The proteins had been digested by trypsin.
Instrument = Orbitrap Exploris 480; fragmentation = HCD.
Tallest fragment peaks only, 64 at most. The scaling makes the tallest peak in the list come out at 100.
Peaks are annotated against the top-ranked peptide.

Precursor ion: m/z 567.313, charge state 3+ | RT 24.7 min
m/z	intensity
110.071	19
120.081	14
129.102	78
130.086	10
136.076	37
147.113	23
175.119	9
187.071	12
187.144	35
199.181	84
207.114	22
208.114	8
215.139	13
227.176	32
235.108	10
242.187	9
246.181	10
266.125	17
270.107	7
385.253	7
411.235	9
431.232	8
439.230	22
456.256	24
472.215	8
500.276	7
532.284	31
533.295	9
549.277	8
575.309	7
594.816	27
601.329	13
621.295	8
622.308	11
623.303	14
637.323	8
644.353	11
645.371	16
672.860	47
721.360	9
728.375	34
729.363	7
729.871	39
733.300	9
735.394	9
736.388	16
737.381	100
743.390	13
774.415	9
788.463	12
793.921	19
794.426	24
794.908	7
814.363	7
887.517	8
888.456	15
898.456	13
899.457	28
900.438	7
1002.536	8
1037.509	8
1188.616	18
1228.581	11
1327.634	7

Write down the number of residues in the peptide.
It contains 16 residues.

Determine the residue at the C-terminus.
K = lysine.

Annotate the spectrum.
129.102  y1-H2O
130.086  y1-NH3
147.113  y1
199.181  a2
227.176  b2
246.181  y2
456.256  internal REGL
594.816  y11^2+
644.353  y12^2+
672.860  y13^2+
728.375  y14-H2O^2+
737.381  y14^2+
788.463  y7
793.921  y15^2+
794.426  y15^2+ M+1
1188.616  y11

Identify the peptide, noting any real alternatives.
IIEGVGEDVSREGLVK
ID confidence: almost certain, 99%

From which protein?
GTP cyclohydrolase 1 (folE, F0RCU0, Cellulophaga lytica), residues 25 to 40.

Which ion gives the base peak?
That peak, m/z 737.381, is y14^2+: the last 14 residues (EGVGEDVSREGLVK), charge 2+.

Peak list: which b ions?
b2.

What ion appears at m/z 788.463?
m/z 788.463 represents y7, namely the last 7 residues (SREGLVK), charge 1+.